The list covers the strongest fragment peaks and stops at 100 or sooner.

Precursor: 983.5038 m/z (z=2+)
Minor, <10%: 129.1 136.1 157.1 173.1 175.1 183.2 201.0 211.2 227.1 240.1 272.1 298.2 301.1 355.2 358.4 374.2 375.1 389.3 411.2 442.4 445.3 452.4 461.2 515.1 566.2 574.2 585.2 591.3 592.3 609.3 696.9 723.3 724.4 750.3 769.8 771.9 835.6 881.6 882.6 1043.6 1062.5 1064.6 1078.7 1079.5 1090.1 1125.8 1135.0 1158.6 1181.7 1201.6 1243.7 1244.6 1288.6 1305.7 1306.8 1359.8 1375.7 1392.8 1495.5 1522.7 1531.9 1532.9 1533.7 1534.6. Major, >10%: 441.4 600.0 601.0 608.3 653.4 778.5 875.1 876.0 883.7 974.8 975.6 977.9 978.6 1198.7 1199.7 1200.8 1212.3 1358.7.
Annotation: 974.8: parent-H2O++; 883.7: y14++; 608.3: y4; 1358.7: b12; 653.4: y10++; 778.5: y12++; 173.1: a2; 1359.8: b12 isotope; 609.3: y4 isotope; 591.3: y4-NH3; 1243.7: b11; 696.9: y11++; 1305.7: y10; 723.3: y5; 175.1: y1; 1288.6: y10-NH3; 1244.6: b11 isotope; 183.2: b2-H2O; 411.2: b4; 298.2: b3; 1306.8: y10 isotope; 201.0: b2; 1062.5: y8-NH3; 272.1: y2-NH3; 592.3: y4-NH3 isotope; 1375.7: y11-NH3; 574.2: b5; 724.4: y5 isotope; 157.1: y1-H2O; 1392.8: y11; 136.1: Imm-Y; 445.3: y3
Rank 1: SLPIYSPEKVEDYRNR
Confidence: 0.99
Modifications: none
Molecular formula: C87H136N24O28
Calculated monoisotopic mass: 1964.9956 Da
Cleavages seen: 9 of 15
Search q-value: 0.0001
Taxon: Mus musculus
Precursor neutral mass: 1964.993 Da
Stretches of unproven order: S1-L2, P7-E11, R14-N15

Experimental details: This sample is of Mus musculus origin. Experimental condition: strain: TX1072 female embryonic stem cell line or derived clone; material: embryonic stem cell nuclear extract; extract: anti-FLAG immunoprecipitation, on-bead digest. Digestion protease: trypsin. Run on Orbitrap Fusion, fragmented with HCD. Expect fragment mass errors of up to 0.5 m/z.